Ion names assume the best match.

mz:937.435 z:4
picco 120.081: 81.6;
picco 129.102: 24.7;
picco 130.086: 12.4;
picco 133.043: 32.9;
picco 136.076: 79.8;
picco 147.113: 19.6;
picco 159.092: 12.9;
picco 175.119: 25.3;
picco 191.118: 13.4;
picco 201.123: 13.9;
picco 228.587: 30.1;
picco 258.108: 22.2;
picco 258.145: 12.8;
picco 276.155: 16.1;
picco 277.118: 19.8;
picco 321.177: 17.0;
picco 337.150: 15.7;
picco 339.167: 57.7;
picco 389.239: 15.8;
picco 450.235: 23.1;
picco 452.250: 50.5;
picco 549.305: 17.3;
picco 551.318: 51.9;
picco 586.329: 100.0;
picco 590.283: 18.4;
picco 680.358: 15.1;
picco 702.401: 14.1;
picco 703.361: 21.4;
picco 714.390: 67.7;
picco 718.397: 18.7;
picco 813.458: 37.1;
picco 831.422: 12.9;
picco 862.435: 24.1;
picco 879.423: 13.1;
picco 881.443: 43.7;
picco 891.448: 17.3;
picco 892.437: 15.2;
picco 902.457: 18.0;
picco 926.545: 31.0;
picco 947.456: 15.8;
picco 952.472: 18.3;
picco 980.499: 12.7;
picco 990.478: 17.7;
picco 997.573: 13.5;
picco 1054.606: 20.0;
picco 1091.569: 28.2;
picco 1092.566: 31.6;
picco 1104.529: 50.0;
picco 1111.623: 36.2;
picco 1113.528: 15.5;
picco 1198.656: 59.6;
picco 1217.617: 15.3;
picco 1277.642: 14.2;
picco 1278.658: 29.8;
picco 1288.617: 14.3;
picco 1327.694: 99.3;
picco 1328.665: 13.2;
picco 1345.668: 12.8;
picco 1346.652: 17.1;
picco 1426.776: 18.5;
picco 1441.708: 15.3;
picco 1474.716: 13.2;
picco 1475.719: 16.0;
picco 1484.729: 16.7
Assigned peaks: imm. F at 120.08 | y1-H2O at 129.10 | y1-NH3 at 130.09 | imm. C(cam) at 133.04 | imm. Y at 136.08 | y1 at 147.11 | a2 at 191.12 | internal AEG at 258.11 | y2-H2O at 258.15 | y2 at 276.16 | y3 at 389.24 | b5 at 590.28 | y6 at 702.40 | b6 at 703.36 | b7 at 831.42 | y7 at 862.44 | b8 at 902.46 | y8 at 990.48 | b10 at 1104.53 | y10 at 1217.62 | y11-NH3 at 1328.67 | y11 at 1345.67 | y12 at 1474.72 | y12 13C at 1475.72
Likeliest peptide: AFEELLQASDVDYC[+57.0215]VAEGFQEQLNQC[+57.0215]AELLEK (90%)
PTMs: carbamidomethylation on C14 and carbamidomethylation on C26 | Formula: C162H248N40O58S2 | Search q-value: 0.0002 | Protein: CDK5 regulatory subunit-associated protein 2 (CDK5RAP2, Q96SN8) | Protein positions: 1280-1311 | Taxon: Homo sapiens

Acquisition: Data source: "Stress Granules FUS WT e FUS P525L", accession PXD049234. Derived from Homo sapiens. The sample was digested using trypsin. The measurements used Orbitrap Exploris 480 as the mass spectrometer and HCD for fragmentation.